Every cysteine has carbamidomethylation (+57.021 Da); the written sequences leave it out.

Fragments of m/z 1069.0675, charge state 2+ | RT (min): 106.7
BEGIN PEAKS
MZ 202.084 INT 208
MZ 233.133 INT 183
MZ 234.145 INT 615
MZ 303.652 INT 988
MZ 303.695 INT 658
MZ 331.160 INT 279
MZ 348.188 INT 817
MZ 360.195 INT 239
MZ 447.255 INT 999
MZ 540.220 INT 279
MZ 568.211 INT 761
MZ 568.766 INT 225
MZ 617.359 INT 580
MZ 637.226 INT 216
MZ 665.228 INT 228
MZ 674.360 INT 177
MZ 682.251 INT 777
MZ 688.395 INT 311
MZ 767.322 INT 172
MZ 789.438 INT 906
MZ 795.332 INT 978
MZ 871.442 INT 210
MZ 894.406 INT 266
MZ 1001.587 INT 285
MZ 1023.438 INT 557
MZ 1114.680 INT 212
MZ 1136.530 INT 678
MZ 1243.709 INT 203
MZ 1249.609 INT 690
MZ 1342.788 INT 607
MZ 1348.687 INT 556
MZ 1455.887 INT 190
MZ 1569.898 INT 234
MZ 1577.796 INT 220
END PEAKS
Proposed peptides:
* SNDNHNIVELLVTAGIVNSK, probability 99%
Modified residues: none
Monoisotopic mass: 2136.1175 Da
Precursor error: +1.4 ppm
Cleavages seen: 15 of 19
Taxon: Streptococcus mutans
Assigned peaks:
b2: 202.084
y2: 234.145
y3-NH3: 331.160
y3: 348.188
y4: 447.255
b5: 568.211
b10++: 568.766
y6: 617.359
b6-NH3: 665.228
b6: 682.251
y7: 688.395
y8: 789.438
b7: 795.332
b8: 894.406
y10: 1001.587
b9: 1023.438
y11: 1114.680
b10: 1136.530
y12: 1243.709
b11: 1249.609
y13: 1342.788
b12: 1348.687
y14: 1455.887
y15: 1569.898
b15: 1577.796

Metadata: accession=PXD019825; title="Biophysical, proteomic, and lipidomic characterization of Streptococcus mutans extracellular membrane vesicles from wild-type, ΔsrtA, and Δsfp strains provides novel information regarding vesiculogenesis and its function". The sample was obtained from Streptococcus mutans serotype C. Sample details: material: cytoplasmic membrane; medium: Terleckyj defined medium; genotype: wild type. Proteins were cut into peptides with trypsin. The data come from Q Exactive HF.